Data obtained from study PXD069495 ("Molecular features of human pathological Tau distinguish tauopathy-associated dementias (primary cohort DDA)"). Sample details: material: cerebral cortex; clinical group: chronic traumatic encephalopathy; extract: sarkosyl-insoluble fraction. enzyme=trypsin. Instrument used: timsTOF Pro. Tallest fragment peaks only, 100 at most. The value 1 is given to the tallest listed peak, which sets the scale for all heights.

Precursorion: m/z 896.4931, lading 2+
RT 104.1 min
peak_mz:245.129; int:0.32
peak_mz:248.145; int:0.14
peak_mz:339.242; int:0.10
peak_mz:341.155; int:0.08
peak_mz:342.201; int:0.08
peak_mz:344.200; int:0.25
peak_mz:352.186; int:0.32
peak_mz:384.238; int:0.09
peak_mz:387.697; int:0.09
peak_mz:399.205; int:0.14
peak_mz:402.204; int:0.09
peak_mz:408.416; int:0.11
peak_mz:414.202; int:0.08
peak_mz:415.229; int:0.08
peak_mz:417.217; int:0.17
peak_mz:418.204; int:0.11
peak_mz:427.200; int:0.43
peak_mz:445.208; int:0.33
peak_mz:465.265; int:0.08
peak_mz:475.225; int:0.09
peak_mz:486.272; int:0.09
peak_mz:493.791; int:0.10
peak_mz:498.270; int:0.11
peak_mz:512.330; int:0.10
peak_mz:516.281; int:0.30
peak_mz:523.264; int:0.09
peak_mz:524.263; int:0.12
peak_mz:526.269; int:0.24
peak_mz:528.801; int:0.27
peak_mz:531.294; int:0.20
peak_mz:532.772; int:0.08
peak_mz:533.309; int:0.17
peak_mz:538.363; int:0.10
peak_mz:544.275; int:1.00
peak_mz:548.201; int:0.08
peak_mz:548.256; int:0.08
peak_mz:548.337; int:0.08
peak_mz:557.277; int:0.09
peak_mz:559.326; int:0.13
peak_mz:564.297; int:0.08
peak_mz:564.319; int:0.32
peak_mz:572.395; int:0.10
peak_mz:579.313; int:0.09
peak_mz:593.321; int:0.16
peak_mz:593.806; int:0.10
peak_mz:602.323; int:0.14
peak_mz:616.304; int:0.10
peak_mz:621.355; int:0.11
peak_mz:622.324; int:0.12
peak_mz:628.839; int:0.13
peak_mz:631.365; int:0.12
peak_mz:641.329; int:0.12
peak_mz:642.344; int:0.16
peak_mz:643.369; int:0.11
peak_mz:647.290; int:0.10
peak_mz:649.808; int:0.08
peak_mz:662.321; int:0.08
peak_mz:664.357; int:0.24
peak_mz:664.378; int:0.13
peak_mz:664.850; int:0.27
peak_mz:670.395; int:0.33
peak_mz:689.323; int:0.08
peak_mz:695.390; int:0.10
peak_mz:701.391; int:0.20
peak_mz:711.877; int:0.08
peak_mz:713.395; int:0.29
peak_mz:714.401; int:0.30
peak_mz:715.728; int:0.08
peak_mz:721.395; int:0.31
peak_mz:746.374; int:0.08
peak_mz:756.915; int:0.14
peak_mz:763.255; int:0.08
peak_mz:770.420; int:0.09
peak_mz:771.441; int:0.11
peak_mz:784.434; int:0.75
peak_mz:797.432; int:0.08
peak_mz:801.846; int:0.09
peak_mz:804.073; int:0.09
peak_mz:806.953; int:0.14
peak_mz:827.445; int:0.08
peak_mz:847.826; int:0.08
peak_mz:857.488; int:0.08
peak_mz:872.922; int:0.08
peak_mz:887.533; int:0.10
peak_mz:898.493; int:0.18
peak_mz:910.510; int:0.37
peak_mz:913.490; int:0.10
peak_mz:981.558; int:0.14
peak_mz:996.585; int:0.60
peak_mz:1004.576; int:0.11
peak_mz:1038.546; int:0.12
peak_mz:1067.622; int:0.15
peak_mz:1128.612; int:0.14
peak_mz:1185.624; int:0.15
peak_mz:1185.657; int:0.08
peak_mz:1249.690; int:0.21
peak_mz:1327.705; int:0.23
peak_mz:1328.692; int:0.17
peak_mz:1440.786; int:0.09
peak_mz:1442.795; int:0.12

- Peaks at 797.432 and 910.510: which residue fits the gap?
  The match is leucine or isoleucine (L/I): gap 113.078, residue mass 113.084.

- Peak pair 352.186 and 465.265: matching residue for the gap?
  The peaks are 113.079 apart, matching leucine or isoleucine (L/I) with residue mass 113.084.

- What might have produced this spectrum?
  EAPFVPVGIAGFAAIVAY
Probability: 99%
Close rivals: nothing close

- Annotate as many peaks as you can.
  352.186  y3
427.200  b4-18
445.208  b4
465.265  y4
516.281  a5
526.269  b5-18
544.275  b5
641.329  b6
797.432  b8
910.510  b9
981.558  b10
1038.546  b11
1185.624  b12
1327.705  b14
1440.786  b15